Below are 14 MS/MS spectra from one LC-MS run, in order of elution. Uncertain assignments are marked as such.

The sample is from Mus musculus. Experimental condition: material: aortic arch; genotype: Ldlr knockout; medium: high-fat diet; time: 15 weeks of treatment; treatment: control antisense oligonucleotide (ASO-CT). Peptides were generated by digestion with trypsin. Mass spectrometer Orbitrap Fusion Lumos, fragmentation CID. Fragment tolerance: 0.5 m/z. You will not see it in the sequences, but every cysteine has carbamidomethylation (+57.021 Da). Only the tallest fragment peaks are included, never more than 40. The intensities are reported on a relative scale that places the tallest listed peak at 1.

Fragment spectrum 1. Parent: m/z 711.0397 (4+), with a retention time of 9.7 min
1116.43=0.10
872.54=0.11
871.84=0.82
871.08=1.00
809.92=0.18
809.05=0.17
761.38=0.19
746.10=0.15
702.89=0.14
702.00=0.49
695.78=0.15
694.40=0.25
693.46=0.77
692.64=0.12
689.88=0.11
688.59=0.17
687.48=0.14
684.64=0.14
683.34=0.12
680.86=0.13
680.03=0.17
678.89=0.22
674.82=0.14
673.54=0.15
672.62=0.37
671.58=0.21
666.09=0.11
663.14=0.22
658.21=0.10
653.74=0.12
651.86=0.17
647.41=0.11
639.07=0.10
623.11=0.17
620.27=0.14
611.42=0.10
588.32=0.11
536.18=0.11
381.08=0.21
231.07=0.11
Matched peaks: y3 +PHK (381.08); y5 +DD (611.42); y13(2+) (651.86); y14(2+) +A (687.48); y30(3+) (871.08); b2 +TE (231.07); b6 (588.32); b27(2+) (1116.43); b19-H2O(2+) (761.38)
Putative IDs:
1. TENAGDQ[Deamidated]HGGGGGGGSGAAGGGGGENYDDPHK, 0.35
2. TEN[Deamidated]AGDQHGGGGGGGSGAAGGGGGENYDDPHK, 0.35
3. TENAGDQHGGGGGGGSGAAGGGGGEN[Deamidated]YDDPHK, 0.05
Positional isomers that this scan does not fully resolve.

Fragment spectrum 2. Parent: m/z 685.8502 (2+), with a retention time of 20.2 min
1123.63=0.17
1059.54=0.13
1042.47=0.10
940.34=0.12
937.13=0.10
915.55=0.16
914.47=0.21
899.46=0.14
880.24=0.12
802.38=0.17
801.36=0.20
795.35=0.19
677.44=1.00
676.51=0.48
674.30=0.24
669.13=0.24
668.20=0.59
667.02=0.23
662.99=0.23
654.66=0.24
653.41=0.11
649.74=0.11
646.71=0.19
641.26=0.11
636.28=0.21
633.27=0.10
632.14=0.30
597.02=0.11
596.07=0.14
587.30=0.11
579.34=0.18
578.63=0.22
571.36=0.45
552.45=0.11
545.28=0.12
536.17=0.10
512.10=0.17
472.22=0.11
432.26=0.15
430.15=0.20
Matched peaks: y4 (472.22); y5 +D (587.30); y7 +TL (801.36); y8 +L (914.47); y9 +Q (1042.47); y10(2+) +N[Deamidated] (579.34); y11(2+) +N (636.28); b8 (899.46); b10 +SH (1123.63); b6-H2O (653.41); precursor-H2O(2+) (676.51)
Putative IDs:
1. VNN[Deamidated]QLTLDSHTK, 0.55
2. VN[Deamidated]NQLTLDSHTK, 0.35
3. VNNQ[Deamidated]LTLDSHTK, 0.05
Positional isomers that this scan does not fully resolve.

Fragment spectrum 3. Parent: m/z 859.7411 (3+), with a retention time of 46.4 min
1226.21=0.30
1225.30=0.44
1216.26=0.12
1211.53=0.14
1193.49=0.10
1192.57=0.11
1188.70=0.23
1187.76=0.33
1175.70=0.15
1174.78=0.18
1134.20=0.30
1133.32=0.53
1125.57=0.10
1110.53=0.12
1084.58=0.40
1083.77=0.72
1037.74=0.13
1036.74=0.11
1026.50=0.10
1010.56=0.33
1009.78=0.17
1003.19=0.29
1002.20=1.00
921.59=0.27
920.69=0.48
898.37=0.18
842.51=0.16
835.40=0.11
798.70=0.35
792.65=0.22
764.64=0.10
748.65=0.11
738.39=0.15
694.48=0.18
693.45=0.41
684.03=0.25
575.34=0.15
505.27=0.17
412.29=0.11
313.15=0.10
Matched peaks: y4 (505.27); y7 +HQQ (898.37); y8 +Q (1026.50); y9 +V (1125.57); y12(2+) +GAL (684.03); y17(2+) (1009.78); y20(2+) +ETV (1174.78); y21(2+) +T (1225.30); b10 (1211.53); b20(2+) (1187.76); b21(2+) or y21-H2O(2+) (1216.26)
Putative IDs:
1. KTETVCTFQ[Deamidated]DGALVQHQQWDGK, 0.80

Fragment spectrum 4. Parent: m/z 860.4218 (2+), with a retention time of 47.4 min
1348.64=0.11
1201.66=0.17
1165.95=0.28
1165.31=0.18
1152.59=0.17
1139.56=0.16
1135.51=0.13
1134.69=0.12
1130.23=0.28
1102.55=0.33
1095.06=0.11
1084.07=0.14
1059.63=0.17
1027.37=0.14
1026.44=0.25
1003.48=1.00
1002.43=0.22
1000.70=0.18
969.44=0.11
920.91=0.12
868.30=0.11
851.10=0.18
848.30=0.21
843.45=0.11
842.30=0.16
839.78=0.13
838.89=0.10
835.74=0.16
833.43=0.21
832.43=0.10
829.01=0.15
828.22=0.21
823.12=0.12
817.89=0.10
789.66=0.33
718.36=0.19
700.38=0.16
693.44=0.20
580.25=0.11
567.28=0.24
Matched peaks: y5 (567.28); y8 +GDE (868.30); y9 +T (969.44); y10 +G (1026.44); y11 +L (1139.56); b5 (580.25); b11 (1152.59); b8-H2O (833.43); b6 or y13(2+) (693.44); precursor-H2O(2+) (851.10); y10 13C (1027.37)
Putative IDs:
1. VSM[Oxidation]FVLGTGDEPPPEK as its M+1 isotope, 0.90
PTMs: oxidation on M3
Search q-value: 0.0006
Order not shown by the fragments: V1-V5, G9-E11, P12-K16

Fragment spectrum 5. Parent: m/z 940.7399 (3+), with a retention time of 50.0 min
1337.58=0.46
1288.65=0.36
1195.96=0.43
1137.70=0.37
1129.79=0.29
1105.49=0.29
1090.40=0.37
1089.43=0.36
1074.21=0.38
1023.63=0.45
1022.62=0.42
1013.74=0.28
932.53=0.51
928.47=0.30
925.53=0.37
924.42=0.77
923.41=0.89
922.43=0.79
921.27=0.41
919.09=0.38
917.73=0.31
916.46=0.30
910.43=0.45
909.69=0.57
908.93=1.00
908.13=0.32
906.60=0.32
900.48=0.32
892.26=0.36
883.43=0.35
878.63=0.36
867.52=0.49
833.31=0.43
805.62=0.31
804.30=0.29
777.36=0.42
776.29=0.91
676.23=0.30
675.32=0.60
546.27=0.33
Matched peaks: y5 (546.27); y6 +E (675.32); y7 +T (776.29); b6 (804.30); b8 +WV (1089.43); b13(2+) (833.31); b16(2+) +SEY (1022.62); b18(2+) +TE (1137.70); b16-H2O(2+) or b16-NH3(2+) (1013.74); y7 13C (777.36)
Putative IDs:
1. HVEM[Oxidation]YQWVETEESSEYTEDGQVK as its M+1 isotope, 0.90
PTMs: oxidation on M4
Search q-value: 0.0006
Order not shown by the fragments: H1-Q6, W7-V8, E9-S13, S14-Y16, D19-K23

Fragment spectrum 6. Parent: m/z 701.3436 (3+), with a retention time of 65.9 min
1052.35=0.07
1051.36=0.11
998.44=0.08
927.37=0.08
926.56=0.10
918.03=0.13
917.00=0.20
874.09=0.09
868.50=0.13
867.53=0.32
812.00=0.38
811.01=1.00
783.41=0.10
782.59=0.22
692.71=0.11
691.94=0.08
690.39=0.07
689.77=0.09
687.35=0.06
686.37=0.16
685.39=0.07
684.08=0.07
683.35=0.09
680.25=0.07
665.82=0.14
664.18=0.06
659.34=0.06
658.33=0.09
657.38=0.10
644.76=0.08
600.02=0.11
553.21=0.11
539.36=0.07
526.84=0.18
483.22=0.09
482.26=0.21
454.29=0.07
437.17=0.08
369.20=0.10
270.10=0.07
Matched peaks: y13(2+) (782.59); y14(2+) +G (811.01); y15(2+) +L (867.53); y16(2+) +V (917.00); y17(3+) +V (644.76); b3 +GLV (270.10); b4 +V (369.20); b5 +L (482.26); b6 +G (539.36); b7 +F (686.37); a5 (454.29); b5 13C (483.22); b7 13C (687.35)
Putative IDs:
1. GLVVLGFPCNQFGHQEN[Deamidated]GK, 0.40
2. GLVVLGFPCN[Deamidated]QFGHQENGK, 0.25
3. GLVVLGFPCNQ[Deamidated]FGHQENGK, 0.15
4. GLVVLGFPCNQFGHQ[Deamidated]ENGK, 0.05
Positional isomers that this scan does not fully resolve.

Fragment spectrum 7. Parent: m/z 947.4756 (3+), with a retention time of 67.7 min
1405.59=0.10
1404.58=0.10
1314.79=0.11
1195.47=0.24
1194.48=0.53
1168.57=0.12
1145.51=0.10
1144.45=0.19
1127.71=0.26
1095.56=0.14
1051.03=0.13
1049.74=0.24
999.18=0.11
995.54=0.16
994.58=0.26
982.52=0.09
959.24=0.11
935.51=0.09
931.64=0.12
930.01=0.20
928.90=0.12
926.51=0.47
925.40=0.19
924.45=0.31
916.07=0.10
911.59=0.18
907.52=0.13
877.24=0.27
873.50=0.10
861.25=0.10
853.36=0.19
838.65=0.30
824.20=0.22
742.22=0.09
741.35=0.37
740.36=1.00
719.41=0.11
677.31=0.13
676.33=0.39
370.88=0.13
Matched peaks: y6 (740.36); y6(2+) (370.88); y7 +L (853.36); y8 +A (924.45); y10 +GY (1144.45); y14(2+) (824.20); y15(2+) +V (873.50); y17(2+) +HN (999.18); y18(2+) +T (1049.74); y20(2+) +GV (1127.71); y23(3+) +SGD (838.65); y24(2+) +D (1314.79); b11 (1095.56); b12 +V (1194.48); b14 +PI (1404.58); b18(2+) (959.24); b19(2+) +A (994.58); b20(2+) +L (1051.03); y6 13C (741.35); y8 13C (925.40); y10 13C (1145.51); b12 13C (1195.47); b14 13C (1405.59)
Putative IDs:
1. VLDSGDGVTHNVPIYEGYALPHAIM[Oxidation]R, 0.90
2. VLDSGDGVTHNVPIYEGYALP[Oxidation]HAIMR, 0.10
Positional isomers that this scan does not fully resolve.
PTMs: oxidation on M25
Mass error: +3.0 ppm
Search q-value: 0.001
Specificity: one end was not made by the enzyme
Order not shown by the fragments: V1-L2, S4-D6, G7-V8, H10-N11, P13-I14, Y15-E16, G17-Y18, P21-R26

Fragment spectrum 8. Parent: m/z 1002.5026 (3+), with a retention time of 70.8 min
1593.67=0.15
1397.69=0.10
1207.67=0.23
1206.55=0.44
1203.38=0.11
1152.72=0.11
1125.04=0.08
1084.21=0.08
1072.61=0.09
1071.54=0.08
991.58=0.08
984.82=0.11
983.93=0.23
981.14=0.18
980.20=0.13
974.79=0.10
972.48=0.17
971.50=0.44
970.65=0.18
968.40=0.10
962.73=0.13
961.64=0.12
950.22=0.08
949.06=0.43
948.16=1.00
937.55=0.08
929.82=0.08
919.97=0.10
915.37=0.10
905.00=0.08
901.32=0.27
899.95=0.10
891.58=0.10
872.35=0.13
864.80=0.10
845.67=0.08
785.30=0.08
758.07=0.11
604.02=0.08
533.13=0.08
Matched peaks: y10 (980.20); y12 +PE (1206.55); y12(2+) (604.02); y23(2+) (1152.72); y24(2+) +T (1203.38); b9 (872.35); b18-H2O(2+) (891.58); y12 13C (1207.67)
Putative IDs:
1. VLGEAMTGISQNAKN[Deamidated]GNLPEFGDAIATASK, 0.35
2. VLGEAMTGISQNAKNGN[Deamidated]LPEFGDAIATASK, 0.10
3. VLGEAMTGISQN[Deamidated]AKNGNLPEFGDAIATASK, 0.05
Positional isomers that this scan does not fully resolve.

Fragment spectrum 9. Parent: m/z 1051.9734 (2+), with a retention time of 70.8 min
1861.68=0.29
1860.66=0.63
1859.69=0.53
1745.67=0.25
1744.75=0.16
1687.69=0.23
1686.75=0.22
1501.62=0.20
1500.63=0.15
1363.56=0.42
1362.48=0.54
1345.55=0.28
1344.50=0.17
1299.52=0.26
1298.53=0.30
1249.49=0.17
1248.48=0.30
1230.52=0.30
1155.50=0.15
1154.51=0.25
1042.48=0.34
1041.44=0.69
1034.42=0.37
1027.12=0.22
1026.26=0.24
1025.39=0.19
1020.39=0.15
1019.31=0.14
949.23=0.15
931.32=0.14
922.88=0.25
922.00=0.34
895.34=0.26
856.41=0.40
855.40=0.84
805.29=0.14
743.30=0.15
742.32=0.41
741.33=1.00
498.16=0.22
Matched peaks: none made
Putative IDs: no peptide assigned

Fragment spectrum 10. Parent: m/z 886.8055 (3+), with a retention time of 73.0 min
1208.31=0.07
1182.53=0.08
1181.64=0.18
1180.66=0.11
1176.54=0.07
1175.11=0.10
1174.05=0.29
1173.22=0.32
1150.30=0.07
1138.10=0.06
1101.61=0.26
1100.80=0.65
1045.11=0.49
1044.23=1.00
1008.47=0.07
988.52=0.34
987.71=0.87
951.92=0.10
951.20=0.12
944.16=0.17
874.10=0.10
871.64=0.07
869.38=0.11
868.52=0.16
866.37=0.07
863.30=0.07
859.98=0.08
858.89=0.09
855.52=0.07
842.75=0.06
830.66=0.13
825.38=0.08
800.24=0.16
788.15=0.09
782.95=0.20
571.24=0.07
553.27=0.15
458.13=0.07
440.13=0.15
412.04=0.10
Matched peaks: y16(2+) (830.66); y18(2+) +IN (944.16); y19(2+) +S (987.71); y20(2+) +I (1044.23); y21(2+) +I (1100.80); y22(2+) +V (1150.30); b4 (458.13); b5 +I (571.24); b4-H2O (440.13); b5-H2O (553.27); b8-H2O (866.37)
Putative IDs:
1. ENDVIISINGQSVVTANDVSDVIKK as its M+1 isotope, 0.90
PTMs: none
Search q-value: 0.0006
Order not shown by the fragments: E1-D3, I8-N9, G10-K25

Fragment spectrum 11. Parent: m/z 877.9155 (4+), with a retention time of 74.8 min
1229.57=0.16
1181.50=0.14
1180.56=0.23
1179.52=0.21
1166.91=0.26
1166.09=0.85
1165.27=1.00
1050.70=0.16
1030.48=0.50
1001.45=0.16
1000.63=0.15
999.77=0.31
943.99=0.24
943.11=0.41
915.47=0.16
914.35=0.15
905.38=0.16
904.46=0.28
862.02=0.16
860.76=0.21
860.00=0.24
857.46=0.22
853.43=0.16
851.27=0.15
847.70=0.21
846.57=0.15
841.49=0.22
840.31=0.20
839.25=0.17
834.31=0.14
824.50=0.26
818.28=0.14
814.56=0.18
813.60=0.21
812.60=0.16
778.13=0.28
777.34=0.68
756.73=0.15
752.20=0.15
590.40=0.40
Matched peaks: y16(2+) (914.35); y17(2+) +G (943.11); y18(2+) +I (999.77); y21(2+) +PSF (1165.27); y21(3+) (777.34); y22(2+) +Q (1229.57); b7 (904.46); b9 +FQ (1179.52); b9(2+) (590.40); b13(2+) (812.60); b7 13C (905.38)
Putative IDs:
1. FRCPETLFQPSFIGMESAGIHETTYNSIM[Oxidation]K as its M+1 isotope, 0.50

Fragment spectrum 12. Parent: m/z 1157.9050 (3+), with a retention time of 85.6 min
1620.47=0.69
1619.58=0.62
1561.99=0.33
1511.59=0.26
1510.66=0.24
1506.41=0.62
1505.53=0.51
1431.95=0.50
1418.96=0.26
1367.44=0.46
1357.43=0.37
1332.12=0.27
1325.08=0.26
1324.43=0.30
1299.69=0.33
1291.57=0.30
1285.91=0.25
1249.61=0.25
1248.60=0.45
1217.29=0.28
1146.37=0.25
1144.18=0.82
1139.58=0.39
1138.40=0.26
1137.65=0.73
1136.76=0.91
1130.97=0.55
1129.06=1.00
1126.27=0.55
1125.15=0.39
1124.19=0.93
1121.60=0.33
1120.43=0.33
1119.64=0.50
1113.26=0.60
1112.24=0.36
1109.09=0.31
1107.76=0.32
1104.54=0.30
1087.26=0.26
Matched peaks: y20(2+) (1087.26); y22(2+) +LF (1217.29); y24(2+) +ND (1332.12); y25(2+) +A (1367.44); y26(2+) +E (1431.95); y27(2+) +F (1505.53); y28(2+) +I (1561.99); y29(2+) +D (1619.58); b11 (1299.69); b19(2+) (1112.24); b25(2+) (1418.96); b27(2+) +LA (1510.66)
Putative IDs:
1. PHDIFEANDLFENTNHTQVQSTLLALASM[Oxidation]AK, 0.90
PTMs: oxidation on M29
Mass error: +4.5 ppm
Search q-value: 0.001
Order not shown by the fragments: P1-H2, N8-D9, L10-F11, E12-V19, Q20-A25, L26-A27, S28-K31

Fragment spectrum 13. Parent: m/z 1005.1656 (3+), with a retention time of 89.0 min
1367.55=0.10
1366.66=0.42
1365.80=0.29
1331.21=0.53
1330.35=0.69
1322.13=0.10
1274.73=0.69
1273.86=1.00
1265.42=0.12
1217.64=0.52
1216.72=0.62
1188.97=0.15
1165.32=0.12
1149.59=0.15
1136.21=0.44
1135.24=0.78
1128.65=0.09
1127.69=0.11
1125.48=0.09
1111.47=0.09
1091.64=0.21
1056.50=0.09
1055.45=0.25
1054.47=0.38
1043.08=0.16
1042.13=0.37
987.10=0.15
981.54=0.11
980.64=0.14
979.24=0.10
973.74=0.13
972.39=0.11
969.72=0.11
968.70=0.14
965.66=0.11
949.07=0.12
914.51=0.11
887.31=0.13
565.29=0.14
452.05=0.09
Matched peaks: y9 (1054.47); y10 +A (1125.48); y16(2+) (968.70); y17(2+) +F (1042.13); y18(2+) +V (1091.64); y19(2+) +S (1135.24); y20(2+) +Y (1216.72); y22(2+) +LN (1330.35); y23(2+) +A (1365.80); b17(2+) (980.64); b6-NH3 (565.29); b9-NH3 (914.51); y15(2+) or y22(3+) (887.31); y21(2+) or b22(2+) (1273.86); y9 13C (1055.45)
Putative IDs:
1. LGLALNYSVFYYEIQNAPEQ[Deamidated]ACHLAK, 0.75

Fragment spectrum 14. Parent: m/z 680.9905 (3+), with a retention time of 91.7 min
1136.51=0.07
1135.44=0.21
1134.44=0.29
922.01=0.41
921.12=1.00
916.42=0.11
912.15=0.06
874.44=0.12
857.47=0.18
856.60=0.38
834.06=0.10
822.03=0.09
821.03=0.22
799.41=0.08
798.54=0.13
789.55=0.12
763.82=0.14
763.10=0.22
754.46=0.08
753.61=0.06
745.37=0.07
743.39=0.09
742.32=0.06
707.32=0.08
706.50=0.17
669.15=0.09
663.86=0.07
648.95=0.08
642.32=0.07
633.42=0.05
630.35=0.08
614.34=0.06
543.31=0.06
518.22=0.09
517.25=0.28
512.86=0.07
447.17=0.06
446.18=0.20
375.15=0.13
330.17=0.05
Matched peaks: none made
Putative IDs: unidentified